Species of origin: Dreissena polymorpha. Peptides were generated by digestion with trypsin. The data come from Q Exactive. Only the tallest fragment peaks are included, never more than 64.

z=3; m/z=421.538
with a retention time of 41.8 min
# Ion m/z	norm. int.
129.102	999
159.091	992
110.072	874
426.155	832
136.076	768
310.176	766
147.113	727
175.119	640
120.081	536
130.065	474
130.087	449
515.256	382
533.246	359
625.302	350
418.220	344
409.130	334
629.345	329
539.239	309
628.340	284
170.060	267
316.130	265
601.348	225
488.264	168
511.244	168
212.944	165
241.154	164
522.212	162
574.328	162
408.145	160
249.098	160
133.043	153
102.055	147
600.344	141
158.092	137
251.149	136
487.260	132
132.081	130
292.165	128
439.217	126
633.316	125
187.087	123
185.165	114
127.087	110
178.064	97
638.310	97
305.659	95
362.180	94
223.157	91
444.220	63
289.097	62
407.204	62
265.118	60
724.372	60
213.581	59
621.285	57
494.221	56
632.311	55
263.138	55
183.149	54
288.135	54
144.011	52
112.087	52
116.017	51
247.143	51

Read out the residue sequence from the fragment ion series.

Precursor m/z 421.538, charge 3+, neutral mass 1261.592 Da.

y series | from C-terminus | start H2O + H+ (19.018):
y1 147.113: +128.095 = K
y2 310.176: +163.063 = Y
y3 439.217: +129.041 = E
y4 625.302: +186.085 = W
y5 724.372: +99.070 = V
Whole peptide (MH+) minus the last y ion: 538.23 = an unread stretch

The b ladder begins at 1.007 (a proton) and is read from the N-terminus:
b2 289.097: +288.090 = a gap (could be C(+57.02) + Q, in either order)
b3 426.155: +137.058 = H
b4 539.239: +113.084 = L/I
b5 638.310: +99.071 = V

Together the steps give [288.090]HLVWEYK, with each open stretch written as its mass. Each L may be isoleucine.

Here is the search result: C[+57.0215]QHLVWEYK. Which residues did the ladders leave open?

C[+57.0215]Q accounts for the 288.090 gap (calc. 288.089).
Peptide mass: 1261.591 Da (calculated).

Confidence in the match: 0.99
Fragment ions: [(102.055, "imm E"), (110.072, "imm H"), (129.102, "y(1)-H2O"), (130.087, "y(1)-NH3"), (133.043, "a(1)"), (136.076, "imm Y"), (147.113, "y(1)"), (159.091, "imm W"), (213.581, "b(3)(2+)"), (223.157, "int(HL-CO)"), (251.149, "int(HL)"), (288.135, "int(WE-CO)"), (289.097, "b(2)"), (292.165, "y(2)-H2O"), (310.176, "y(2)"), (316.130, "int(WE)"), (408.145, "b(3)-H2O"), (409.130, "b(3)-NH3"), (426.155, "b(3)"), (439.217, "y(3)"), (511.244, "a(4)"), (522.212, "b(4)-NH3"), (539.239, "b(4)"), (621.285, "b(5)-NH3"), (625.302, "y(4)"), (638.310, "b(5)"), (724.372, "y(5)")]
Probably mixed in: TRDAALVDGWR, 3+, precursor 420.55. Ions: y(1) 175.119, y(3) 418.220, b(4) 444.220, b(5) 515.256, y(4) 533.246, b(6) 628.340, y(5) 632.311